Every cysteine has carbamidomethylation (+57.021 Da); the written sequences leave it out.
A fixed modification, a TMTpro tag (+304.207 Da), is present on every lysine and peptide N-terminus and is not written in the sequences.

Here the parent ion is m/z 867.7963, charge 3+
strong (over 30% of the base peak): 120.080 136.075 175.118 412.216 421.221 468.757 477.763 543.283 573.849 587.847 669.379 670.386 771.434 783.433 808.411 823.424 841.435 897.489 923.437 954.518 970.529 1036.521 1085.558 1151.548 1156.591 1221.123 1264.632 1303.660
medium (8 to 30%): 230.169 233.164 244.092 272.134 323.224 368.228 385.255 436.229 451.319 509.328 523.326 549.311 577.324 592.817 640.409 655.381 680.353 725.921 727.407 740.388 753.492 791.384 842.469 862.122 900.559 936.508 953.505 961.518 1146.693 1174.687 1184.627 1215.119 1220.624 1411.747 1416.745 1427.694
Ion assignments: 175.118 y1 +R, 436.229 y3 +FN, 549.311 y4 +I, 680.353 y5 +M, 808.411 y6 +Q, 923.437 y7 +D, 1036.521 y8 +I, 1151.548 y9 +D, 1264.632 y10 +L, 1427.694 y11 +Y, 523.326 b6++, 1174.687 b7 +E, 587.847 b7++, 669.379 b8++ +Y, 725.921 b9++ +L, 783.433 b10++ +D, 897.489 b12++ +ID, 961.518 b13++ +Q, 272.134 y2-NH3, 791.384 y6-NH3, 640.409 b3-NH3, 753.492 b4-NH3, 900.559 b5-NH3, 1146.693 a7, 862.122 parent-NH3+++, 244.092 int. DQ, 120.080 imm. F, 136.075 imm. Y
Putative IDs:
1. RPVLFQEYLDIDQMIFNR (prob. 99%)
Modified residues: only the fixed ones
Formula: C113[13C]7H186N28[15N]2O32S
Calculated mass: 2600.3746 Da
Intensity explained: 46%
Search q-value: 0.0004
Source protein: Amine oxidase [copper-containing] 3 (AOC3, Q16853)
Residues: 169-186
Protein's organism: Homo sapiens
Observed mass: 2600.367 Da
Residues whose order the peaks leave open: R1-Q6, F16-N17

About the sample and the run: Organism: Homo sapiens. Proteolysis: trypsin. Instrument used: Orbitrap Exploris 480. Fragmentation used: HCD.